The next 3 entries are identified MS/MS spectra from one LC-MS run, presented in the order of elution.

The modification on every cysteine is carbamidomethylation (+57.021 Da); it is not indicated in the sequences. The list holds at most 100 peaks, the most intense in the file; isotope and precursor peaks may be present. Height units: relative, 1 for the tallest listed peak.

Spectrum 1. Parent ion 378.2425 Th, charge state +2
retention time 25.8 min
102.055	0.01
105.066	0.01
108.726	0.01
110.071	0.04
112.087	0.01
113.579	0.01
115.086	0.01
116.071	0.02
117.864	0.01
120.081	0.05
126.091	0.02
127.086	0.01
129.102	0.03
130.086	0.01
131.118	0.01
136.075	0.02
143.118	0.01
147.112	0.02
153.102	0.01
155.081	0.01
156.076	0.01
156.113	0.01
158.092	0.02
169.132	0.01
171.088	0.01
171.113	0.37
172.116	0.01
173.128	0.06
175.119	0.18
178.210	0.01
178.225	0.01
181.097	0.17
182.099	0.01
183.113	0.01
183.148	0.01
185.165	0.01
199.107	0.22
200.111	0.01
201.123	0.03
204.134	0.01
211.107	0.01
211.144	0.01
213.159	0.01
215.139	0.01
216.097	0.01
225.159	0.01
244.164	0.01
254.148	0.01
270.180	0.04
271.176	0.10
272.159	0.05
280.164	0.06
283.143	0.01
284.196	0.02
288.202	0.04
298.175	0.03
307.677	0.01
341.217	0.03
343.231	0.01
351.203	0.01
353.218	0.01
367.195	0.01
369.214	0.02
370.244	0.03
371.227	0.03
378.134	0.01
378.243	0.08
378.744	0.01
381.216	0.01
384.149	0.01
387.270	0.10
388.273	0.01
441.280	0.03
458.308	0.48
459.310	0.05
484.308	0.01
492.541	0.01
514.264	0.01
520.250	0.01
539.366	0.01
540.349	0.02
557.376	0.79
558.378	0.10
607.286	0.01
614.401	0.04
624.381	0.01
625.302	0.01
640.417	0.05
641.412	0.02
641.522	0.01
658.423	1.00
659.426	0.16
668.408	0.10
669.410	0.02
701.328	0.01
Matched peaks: 658.423 y6+, 557.376 y5+, 458.308 y4+, 171.113 a2+, 199.107 b2+, 175.119 y1+, 181.097 b2-H2O+, 659.426 y6+ M+1, 558.378 y5+ M+1, 271.176 y2-NH3+, 387.270 y3+, 378.243 precursor++, 173.128 internal TV-CO, 280.164 b3-H2O+, 640.417 y6-H2O+, 459.310 y4+ M+1, 272.159 internal TVA, 270.180 a3+, 288.202 y2+, 341.217 a4+, 371.227 internal TVAV, 370.244 y3-NH3+, 441.280 y4-NH3+, 298.175 b3+, 201.123 internal TV, 641.412 y6-H2O+ M+1, 158.092 y1-NH3+, 369.214 b4+, 284.196 internal AVL, 540.349 y5-NH3+, 172.116 a2+ M+1, 213.159 internal VL, 183.113 internal TV-H2O, 254.148 internal TVA-H2O, 378.744 precursor++ M+1, 351.203 b4-H2O+, 112.087 imm(R-NH3), 200.111 b2+ M+1, 185.165 internal VL-CO, 182.099 b2-H2O+ M+1, 388.273 y3+ M+1
Best hit: PTVAVLR, 0.99
Bond coverage: 6 of 6 | Measured neutral mass: 754.470 Da | Order not fixed by the main ion series: none

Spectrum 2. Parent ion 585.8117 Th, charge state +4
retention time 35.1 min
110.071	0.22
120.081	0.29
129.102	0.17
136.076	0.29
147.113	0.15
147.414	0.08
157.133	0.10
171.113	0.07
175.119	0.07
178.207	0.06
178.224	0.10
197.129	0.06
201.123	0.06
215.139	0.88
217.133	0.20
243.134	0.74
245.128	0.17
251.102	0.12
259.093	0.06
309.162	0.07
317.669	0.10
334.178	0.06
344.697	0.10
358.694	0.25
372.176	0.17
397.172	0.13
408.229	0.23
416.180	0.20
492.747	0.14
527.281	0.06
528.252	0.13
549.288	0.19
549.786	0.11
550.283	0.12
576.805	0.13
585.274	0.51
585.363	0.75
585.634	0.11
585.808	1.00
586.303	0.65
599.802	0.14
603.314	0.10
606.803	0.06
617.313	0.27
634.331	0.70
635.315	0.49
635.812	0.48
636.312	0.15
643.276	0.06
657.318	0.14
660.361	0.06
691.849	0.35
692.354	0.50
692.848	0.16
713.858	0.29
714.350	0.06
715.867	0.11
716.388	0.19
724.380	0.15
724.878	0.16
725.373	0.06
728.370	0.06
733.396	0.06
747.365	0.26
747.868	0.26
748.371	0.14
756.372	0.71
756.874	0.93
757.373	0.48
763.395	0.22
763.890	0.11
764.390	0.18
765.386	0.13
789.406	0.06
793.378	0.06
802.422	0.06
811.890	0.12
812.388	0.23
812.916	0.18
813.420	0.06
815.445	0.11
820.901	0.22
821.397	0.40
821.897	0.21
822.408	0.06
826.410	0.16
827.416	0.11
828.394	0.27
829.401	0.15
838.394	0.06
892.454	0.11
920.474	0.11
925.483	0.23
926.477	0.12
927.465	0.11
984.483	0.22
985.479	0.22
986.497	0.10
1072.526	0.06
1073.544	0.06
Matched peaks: 585.808 precursor++++, 634.331 y5+, 120.081 imm(F), 713.858 y12++, 617.313 b6+, 358.694 b7++, 408.229 b8++, 763.395 y13++, 110.071 imm(H), 716.388 b7+, 812.916 y14++, 764.390 y13++ M+2, 245.128 y2-NH3+, 599.802 y10++, 657.318 y11++, 763.890 y13++ M+1, 815.445 b8+, 317.669 y5++, 309.162 b6++, 175.119 y1+, 813.420 y14++ M+1, 714.350 y12++ M+1, 733.396 y6+
Best hit: GTAHIHVVVLDVNDHVPQFSR, 0.99
Bond coverage: 9 of 20 | Measured neutral mass: 2339.218 Da | Order not fixed by the main ion series: G1-H6, V12-H15, P17-S20

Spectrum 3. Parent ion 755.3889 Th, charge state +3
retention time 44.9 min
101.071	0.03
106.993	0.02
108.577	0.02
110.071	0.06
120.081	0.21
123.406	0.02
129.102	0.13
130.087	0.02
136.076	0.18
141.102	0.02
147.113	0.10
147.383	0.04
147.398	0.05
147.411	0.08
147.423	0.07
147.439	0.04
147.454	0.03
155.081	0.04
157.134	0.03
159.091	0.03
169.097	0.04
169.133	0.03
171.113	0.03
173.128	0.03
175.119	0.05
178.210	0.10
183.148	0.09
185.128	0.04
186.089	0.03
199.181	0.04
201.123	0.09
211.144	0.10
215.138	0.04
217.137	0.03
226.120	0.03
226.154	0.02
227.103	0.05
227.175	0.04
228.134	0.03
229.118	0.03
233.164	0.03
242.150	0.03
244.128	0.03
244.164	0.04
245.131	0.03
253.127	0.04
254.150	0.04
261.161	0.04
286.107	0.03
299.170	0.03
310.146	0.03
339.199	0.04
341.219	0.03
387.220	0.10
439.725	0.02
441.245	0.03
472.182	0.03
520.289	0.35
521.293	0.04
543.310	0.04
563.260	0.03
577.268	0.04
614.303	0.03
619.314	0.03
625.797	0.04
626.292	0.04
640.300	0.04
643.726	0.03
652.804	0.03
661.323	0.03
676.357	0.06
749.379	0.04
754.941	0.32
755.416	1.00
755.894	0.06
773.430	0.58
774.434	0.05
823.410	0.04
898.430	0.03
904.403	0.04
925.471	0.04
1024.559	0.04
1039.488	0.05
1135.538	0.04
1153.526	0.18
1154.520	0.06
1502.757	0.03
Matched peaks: 773.430 y8+, 520.289 y5+, 120.081 imm(F), 1153.526 b9+, 136.076 imm(Y), 387.220 y8++, 211.144 internal PL, 183.148 internal PL-CO, 110.071 imm(H), 676.357 b5+, 1154.520 b9+ M+1, 1039.488 b8+, 774.434 y8+ M+1, 169.097 internal PA, 577.268 b9++, 749.379 precursor-H2O+++, 261.161 internal IF, 253.127 y2+, 155.081 internal PG, 339.199 internal PAAV, 521.293 y5+ M+1, 626.292 b10++ M+1, 823.410 b6+, 1135.538 b9-H2O+, 625.797 b10++, 254.150 internal VPG, 310.146 y3+, 242.150 internal AAV, 652.804 b11-NH3++, 171.113 internal AV, 233.164 internal IF-CO, 563.260 b4+, 661.323 b11++, 141.102 internal PA-CO
Best hit: VHYYIFTDNPAAVPGVPLGPH, 0.99
Bond coverage: 11 of 20 | Measured neutral mass: 2263.145 Da | Order not fixed by the main ion series: V1-Y4, T7-D8, A12-V13, P14-V16, P17-L18, P20-H21

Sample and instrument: These are HCD spectra acquired on Orbitrap Fusion ETD. Origin: chemical peptide synthesis.